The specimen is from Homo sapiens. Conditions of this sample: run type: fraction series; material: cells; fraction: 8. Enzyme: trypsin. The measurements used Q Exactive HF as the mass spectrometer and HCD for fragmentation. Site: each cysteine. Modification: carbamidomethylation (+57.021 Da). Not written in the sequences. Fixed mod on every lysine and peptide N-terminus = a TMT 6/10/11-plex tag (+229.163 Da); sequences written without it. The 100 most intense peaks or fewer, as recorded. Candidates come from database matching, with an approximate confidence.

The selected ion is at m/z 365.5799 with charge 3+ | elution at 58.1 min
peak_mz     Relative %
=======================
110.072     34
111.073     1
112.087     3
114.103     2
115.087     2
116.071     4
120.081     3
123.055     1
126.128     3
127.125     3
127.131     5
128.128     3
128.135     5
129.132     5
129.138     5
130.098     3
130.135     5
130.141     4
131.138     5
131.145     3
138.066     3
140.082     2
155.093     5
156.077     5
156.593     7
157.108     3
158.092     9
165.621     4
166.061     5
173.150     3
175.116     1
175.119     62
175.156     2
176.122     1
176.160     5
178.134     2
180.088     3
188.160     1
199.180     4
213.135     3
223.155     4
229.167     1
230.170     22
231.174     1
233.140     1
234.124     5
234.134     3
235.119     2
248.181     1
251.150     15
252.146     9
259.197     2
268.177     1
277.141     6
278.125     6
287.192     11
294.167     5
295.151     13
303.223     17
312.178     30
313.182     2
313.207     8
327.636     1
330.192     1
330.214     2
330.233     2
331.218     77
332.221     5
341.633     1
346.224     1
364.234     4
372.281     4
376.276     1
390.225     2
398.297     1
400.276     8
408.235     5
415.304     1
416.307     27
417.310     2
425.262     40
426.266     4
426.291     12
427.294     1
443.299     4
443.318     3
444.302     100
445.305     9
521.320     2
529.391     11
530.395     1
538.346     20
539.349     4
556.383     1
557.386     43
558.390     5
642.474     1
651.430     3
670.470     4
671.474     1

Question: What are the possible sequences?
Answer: TLLLLHR - highly likely

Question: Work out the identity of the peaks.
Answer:
ion	m/z
b2	444.302
b1	331.218
y1	175.119
b3	557.386
y3	425.262
imm H	110.072
y2	312.178
a2	416.307
whole tag	230.170
y4	538.346
a1	303.223
internal-LH	251.150
y2-17	295.151
b2-18	426.291
a3	529.391
b2 iso1	445.305
y1-17	158.092
y2^2	156.593
tag reporter	130.135
y3-17	408.235
tag reporter	129.132
b3 iso1	558.390
tag reporter	127.131
tag reporter	129.138
b1 iso1	332.221
tag reporter	131.138
y2-18	294.167
tag reporter	128.135
b4	670.470
y3 iso1	426.266
tag reporter	130.141
internal-LH-28	223.155
internal-LLH	364.234
y4 iso1	539.349
tag reporter	127.125
tag reporter	128.128
y1-18	157.108
tag reporter	126.128
tag reporter	131.145
imm R-17	112.087
y5	651.430
y3^2	213.135
a2 iso1	417.310
y2 iso1	313.182
y4-17	521.320
a3 iso1	530.395
a4	642.474
y1 iso1	176.122
whole tag iso1	231.174
b2-18 iso1	427.294
b4 iso1	671.474
imm H iso1	111.073

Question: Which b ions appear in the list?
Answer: b1, b2, b3 and b4.

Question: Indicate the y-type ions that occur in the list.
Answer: y1, y2, y3, y4 and y5.

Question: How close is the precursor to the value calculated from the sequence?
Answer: A theoretical m/z of 365.5798 puts the error at +0.4 ppm.